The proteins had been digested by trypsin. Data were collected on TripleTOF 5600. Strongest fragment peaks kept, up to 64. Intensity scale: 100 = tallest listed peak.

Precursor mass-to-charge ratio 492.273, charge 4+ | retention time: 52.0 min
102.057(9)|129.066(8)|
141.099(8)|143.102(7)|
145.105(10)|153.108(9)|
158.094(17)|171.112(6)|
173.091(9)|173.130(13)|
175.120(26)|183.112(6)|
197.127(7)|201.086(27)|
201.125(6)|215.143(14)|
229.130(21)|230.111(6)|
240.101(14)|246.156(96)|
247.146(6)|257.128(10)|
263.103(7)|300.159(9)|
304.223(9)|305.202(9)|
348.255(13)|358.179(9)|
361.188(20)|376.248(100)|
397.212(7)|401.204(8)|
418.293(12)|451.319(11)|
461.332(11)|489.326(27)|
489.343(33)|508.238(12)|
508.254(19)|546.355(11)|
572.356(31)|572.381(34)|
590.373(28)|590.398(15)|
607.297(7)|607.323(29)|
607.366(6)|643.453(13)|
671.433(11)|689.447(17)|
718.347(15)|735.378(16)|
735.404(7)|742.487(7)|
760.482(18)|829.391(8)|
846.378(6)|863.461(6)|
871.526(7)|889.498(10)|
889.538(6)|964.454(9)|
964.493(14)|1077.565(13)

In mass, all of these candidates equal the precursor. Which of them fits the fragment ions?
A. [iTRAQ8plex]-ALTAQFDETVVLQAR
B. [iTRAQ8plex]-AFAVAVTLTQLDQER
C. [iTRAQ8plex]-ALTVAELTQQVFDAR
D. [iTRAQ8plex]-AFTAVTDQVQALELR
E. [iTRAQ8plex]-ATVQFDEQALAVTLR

The answer is C. Ion types: b and y; matched: 5 for A, 2 for B, 14 for C, 2 for D and 3 for E.

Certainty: near certain, 99%
Fragment ions: y1-NH3 = 158.094, int VA = 171.112, int AE-CO = 173.091, int TV-CO = 173.130, y1 = 175.120, int TV-H2O = 183.112, int AE = 201.086, int TV = 201.125, y2-NH3 = 229.130, int TQ = 230.111, y2 = 246.156, int VF = 247.146, int FD = 263.103, a1 = 348.255, y3 = 361.188, b1 = 376.248, int TVAE = 401.204, a2 = 461.332, b2 = 489.326, y4 = 508.254, b3-H2O = 572.381, b3 = 590.373, y5 = 607.323, b4-H2O = 671.433, b4 = 689.447, y6-NH3 = 718.347, y6 = 735.378, b5-H2O = 742.487, b5 = 760.482, b6-H2O = 871.526, b6 = 889.538, y8 = 964.493, y9 = 1077.565